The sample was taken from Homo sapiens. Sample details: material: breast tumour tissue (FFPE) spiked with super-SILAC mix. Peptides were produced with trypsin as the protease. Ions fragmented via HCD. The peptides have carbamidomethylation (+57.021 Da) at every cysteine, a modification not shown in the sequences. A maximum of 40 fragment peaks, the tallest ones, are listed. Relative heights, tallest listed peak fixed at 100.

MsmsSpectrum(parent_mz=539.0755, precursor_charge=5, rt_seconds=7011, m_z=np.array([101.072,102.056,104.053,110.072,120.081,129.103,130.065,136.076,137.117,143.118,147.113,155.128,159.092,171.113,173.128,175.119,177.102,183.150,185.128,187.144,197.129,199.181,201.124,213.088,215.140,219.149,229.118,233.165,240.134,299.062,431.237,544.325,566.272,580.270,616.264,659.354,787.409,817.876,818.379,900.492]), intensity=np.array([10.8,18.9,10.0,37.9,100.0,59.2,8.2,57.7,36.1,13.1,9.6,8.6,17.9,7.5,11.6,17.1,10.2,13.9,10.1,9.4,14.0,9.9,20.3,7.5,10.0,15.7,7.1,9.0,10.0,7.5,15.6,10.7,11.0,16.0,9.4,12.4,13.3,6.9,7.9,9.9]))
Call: SNREEMKFHEFVEKLQDIQQR
P(correct): 0.90
Alternative assignments: none close
Modifications: none | Calculated mass: 2690.3235 Da | Matched intensity: 41% | Backbone bonds with an ion: 8 of 20 | Organism: Homo sapiens | Measured neutral mass: 2690.341 Da | Stretches of unproven order: S1-E5, M6-H9, E10-K14
Assignments: 175.119 -> y1, 431.237 -> y3, 544.325 -> y4, 659.354 -> y5, 787.409 -> y6, 900.492 -> y7, 616.264 -> b5, 580.270 -> b9++, 101.072 -> Imm-Q, 102.056 -> Imm-E, 104.053 -> Imm-M, 110.072 -> Imm-H, 120.081 -> Imm-F